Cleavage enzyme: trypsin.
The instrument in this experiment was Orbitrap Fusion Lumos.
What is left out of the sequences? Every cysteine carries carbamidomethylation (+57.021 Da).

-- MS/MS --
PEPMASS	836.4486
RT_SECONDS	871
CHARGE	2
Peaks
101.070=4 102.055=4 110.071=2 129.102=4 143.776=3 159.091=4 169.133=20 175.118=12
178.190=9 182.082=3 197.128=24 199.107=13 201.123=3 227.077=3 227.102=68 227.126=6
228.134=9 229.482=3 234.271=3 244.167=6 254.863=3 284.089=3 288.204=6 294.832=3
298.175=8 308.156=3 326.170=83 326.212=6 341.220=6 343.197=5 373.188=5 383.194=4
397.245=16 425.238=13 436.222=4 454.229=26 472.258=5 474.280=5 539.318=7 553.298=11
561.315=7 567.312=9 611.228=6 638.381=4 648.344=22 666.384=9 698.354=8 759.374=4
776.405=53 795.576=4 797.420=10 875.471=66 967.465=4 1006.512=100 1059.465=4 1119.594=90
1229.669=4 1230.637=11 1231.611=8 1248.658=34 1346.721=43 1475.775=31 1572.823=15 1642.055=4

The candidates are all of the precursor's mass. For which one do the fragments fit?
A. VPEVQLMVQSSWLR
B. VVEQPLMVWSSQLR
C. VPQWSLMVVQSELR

A
b and y ions that find a matching peak: 18 for A, 10 for B and 5 for C.

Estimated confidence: almost certain
Peak labels: y1 (175.118), y2 (288.204), y3 (474.280), y4 (561.315), y5 (648.344), y6 (776.405), y7 (875.471), y8 (1006.512), y9 (1119.594), y11 (1346.721), y12 (1475.775), y13 (1572.823), b2 (197.128), b3 (326.170), b4 (425.238), b5 (553.298), b6 (666.384), b7 (797.420), y6-NH3 (759.374), y10-NH3 (1230.637), b3-H2O (308.156), a2 (169.133), a3 (298.175), a4 (397.245), a6 (638.381), PE-CO internal (199.107), PE internal (227.102), VQ internal (228.134), VQL internal (341.220), QLM internal (373.188), PEVQ internal (454.229), VQLM internal (472.258), PEVQL internal (567.312), PEVQLM internal (698.354), immonium Q (101.070), immonium E (102.055), immonium W (159.091)